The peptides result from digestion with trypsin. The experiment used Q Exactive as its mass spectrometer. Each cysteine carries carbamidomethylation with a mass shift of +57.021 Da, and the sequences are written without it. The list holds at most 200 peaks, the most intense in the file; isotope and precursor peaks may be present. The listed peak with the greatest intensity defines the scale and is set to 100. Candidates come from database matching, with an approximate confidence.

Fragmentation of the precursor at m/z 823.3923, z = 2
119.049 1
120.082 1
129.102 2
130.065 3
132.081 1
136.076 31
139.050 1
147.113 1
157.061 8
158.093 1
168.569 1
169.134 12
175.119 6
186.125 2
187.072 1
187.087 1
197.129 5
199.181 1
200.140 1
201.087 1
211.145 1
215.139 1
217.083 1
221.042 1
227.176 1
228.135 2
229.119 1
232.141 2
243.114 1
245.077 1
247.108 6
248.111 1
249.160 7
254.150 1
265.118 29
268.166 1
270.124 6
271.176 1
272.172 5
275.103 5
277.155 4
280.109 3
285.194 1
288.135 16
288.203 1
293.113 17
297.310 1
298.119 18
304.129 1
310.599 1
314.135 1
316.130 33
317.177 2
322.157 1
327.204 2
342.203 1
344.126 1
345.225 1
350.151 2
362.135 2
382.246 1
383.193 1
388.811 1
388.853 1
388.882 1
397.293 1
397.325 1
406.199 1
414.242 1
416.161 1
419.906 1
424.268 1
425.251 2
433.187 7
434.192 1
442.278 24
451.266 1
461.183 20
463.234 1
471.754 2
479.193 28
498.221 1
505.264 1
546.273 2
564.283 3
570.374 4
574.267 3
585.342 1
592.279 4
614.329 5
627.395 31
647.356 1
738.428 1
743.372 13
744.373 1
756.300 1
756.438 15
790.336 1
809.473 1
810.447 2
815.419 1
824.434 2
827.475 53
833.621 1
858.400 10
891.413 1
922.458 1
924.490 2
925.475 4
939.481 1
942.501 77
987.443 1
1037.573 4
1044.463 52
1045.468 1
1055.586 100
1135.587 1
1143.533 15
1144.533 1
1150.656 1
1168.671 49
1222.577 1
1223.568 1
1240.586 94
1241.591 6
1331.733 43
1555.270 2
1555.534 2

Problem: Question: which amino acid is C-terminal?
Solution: Arginine, symbol R.

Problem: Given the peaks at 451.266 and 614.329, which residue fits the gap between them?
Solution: The step is 163.063; tyrosine (Y) has residue mass 163.063 and matches it.

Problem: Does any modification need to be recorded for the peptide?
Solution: The answer is no.

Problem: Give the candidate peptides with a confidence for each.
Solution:
1. EYIPVGEDEYYLR (prob. 99%)

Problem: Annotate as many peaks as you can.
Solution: y1 (175.119) | y2 (288.203) | y3 (451.266) | y4 (614.329) | y5 (743.372) | y6 (858.400) | y7 (987.443) | y8 (1044.463) | y9 (1143.533) | y10 (1240.586) | b2 (293.113) | b3 (406.199) | y1-NH3 (158.093) | y2-NH3 (271.176) | y10-H2O (1222.577) | b2-H2O (275.103) | a2 (265.118) | int(PVG) (254.150) | int(PVGE) (383.193) | int(PVGED) (498.221) | Imm-Y (136.076) | y5 13C (744.373) | y8 13C (1045.468) | y9 13C (1144.533) | y10 13C (1241.591)
Likely also present: EWYIIDAEGKPLGR [z=2] - y2 (232.141) | b2 (316.130) | y3 (345.225) | y4 (442.278) | b3 (479.193) | y5 (570.374) | b4 (592.279) | y6 (627.395) | y7 (756.438) | y8 (827.475) | y9 (942.501) | y10 (1055.586) | y11 (1168.671) | y12 (1331.733)